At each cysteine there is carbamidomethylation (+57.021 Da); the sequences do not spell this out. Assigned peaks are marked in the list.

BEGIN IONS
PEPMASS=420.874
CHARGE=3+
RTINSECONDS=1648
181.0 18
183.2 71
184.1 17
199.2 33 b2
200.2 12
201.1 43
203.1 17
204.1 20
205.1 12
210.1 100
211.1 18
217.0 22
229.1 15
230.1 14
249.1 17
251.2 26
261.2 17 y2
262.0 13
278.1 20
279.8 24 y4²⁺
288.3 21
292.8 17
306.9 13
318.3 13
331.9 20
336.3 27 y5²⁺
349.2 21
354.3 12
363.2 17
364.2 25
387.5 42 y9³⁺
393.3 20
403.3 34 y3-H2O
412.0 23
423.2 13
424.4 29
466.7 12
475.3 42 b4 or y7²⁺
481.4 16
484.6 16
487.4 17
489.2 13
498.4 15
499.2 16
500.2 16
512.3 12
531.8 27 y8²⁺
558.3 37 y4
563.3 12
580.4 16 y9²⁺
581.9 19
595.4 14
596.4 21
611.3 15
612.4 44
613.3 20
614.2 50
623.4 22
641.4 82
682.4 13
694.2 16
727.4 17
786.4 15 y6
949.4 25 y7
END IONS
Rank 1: TPIYDLHCNK 99%
PTMs: only the fixed ones
Matched intensity: 22%
Protein match: BCAS3 microtubule associated cell migration factor (Bcas3, Q8CCN5)
Protein positions: 185-194
Protein's organism: Mus musculus
Residues the ladder does not order: H7-C8, N9-K10

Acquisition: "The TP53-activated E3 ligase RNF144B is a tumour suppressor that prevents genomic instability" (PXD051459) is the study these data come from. Organism(s): Mus musculus. The study asks which proteins the TP53 target E3 ubiquitin ligase RNF144B controls during suppression of transformation. Oncogene-expressing (E1A and HRas G12V) mouse embryonic fibroblasts carrying a control shRNA against Renilla luciferase or an shRNA against Rnf144b were compared by label-free steady-state proteomics in three biological replicates each. Sample details: material: oncogene-expressing (E1A, HRas G12V) mouse embryonic fibroblasts; genotype: Rnf144b knockdown (shRNA); medium: DMEM with 10% FBS. Proteins were subjected to digestion with trypsin. Instrument = Orbitrap Eclipse; fragmentation = HCD. Fragment tolerance: 0.5 m/z.